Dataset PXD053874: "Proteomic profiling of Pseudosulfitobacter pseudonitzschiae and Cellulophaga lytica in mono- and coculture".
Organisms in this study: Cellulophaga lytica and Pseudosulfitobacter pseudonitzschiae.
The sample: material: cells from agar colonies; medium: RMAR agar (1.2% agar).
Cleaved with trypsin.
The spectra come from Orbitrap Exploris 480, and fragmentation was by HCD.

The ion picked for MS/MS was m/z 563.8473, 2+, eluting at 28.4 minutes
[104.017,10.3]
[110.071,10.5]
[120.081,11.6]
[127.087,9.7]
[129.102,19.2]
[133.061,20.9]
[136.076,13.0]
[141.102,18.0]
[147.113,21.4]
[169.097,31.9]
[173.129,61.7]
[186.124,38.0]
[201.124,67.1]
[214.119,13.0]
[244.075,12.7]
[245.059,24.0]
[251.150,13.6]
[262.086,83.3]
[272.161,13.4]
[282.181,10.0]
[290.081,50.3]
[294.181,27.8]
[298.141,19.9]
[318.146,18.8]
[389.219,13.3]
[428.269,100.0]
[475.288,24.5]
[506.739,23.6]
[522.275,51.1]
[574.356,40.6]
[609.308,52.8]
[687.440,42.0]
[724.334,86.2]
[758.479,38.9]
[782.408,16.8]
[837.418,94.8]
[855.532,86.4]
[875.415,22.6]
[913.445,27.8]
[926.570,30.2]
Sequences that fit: {"SLAPAIVGASIK": "99%"}
Modified residues: none; Precursor error: +3.8 ppm; Matched intensity: 40%; Bonds covered: 7 of 11; Protein's organism: Cellulophaga lytica; Neutral mass: 1125.680 Da; Order not fixed by the main ion series: S1-L2, G8-I11
Fragment assignments: 428.27 = y9^2+ | 855.53 = y9 | 201.12 = b2 | 173.13 = a2 | 687.44 = y7 | 574.36 = y6 | 758.48 = y8 | 926.57 = y10 | 475.29 = y5 | 147.11 = y1 | 129.10 = y1-H2O | 272.16 = b3 | 282.18 = int(LAP)